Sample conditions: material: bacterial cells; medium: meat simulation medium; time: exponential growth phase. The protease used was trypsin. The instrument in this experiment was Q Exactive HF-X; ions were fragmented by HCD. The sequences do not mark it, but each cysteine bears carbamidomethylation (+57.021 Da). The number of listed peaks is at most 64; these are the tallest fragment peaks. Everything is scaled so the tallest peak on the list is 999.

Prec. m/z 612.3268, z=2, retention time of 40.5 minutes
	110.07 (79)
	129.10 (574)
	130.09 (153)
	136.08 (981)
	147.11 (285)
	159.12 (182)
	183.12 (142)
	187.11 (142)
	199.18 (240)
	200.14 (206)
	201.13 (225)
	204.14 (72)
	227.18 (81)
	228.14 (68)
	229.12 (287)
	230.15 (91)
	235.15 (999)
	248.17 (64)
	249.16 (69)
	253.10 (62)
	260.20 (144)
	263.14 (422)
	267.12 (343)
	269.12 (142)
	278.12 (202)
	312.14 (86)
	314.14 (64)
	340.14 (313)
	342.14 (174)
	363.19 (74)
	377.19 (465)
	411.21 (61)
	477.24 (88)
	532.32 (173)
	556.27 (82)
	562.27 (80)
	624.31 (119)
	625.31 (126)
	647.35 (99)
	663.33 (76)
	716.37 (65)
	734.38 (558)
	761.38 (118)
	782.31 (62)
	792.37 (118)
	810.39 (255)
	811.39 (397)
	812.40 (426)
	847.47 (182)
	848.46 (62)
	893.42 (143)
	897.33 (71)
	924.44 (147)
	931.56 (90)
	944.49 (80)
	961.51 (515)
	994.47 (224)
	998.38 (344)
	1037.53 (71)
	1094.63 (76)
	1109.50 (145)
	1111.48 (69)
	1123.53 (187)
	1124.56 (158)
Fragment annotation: {"a2": 235.15, "imm Y": 136.08, "y7": 734.38, "y9": 961.51, "b3": 377.19, "b2": 263.14, "y8": 847.47, "y5": 532.32, "y2": 260.20, "y9-NH3": 944.49, "y7-H2O": 716.37}
Best candidate: VYNISDGNTKI (99%)
Mods: none | Elemental formula: C53H86N14O19 | Calculated mass: 1222.6194 Da | Precursor mass error: +16.1 ppm | Share of listed intensity explained: 36% | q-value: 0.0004 | Measured neutral mass: 1222.639 Da | Order not shown by the fragments: V1-Y2, S5-D6, G7-T9, K10-I11